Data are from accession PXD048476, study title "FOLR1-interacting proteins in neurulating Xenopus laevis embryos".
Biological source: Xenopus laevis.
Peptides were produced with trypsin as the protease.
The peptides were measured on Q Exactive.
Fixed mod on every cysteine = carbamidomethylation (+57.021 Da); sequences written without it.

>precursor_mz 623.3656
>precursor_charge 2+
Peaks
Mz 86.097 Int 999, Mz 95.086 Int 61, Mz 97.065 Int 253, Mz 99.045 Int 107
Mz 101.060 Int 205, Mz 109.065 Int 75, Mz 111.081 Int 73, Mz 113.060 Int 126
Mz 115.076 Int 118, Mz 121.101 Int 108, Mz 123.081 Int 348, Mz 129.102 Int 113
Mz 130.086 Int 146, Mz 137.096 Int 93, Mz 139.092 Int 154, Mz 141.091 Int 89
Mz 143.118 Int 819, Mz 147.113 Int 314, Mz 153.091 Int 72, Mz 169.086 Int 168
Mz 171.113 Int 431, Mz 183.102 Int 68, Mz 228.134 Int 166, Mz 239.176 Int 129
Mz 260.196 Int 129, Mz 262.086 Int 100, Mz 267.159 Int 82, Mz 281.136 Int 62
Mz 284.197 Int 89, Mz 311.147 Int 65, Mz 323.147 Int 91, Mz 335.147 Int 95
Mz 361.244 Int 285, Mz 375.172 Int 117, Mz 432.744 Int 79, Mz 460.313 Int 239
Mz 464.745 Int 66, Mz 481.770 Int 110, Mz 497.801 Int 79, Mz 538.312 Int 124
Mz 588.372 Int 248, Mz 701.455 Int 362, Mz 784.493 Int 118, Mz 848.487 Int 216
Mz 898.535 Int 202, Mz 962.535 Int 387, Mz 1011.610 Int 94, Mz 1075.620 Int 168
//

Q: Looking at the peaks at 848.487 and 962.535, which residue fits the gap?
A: A gap of 114.048 fits asparagine (N), residue mass 114.043.

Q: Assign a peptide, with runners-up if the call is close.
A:
1. GILNM[Oxidation]LQVTIK (confidence 0.99)

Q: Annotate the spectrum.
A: immonium L/I at 86.10 | y1-H2O at 129.10 | y1-NH3 at 130.09 | a2 at 143.12 | y1 at 147.11 | b2 at 171.11 | LN internal at 228.13 | y2 at 260.20 | NM[Oxidation] internal at 262.09 | b3 at 284.20 | y3 at 361.24 | LNM[Oxidation] internal at 375.17 | y4 at 460.31 | y8 2+ at 481.77 | y9 2+ at 538.31 | y5 at 588.37 | y6 at 701.46 | y7-CH4SO at 784.49 | y7 at 848.49 | y8-CH4SO at 898.54 | y8 at 962.54 | y9 at 1075.62

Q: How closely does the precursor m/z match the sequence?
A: Computed m/z 623.3654, giving +0.3 ppm error.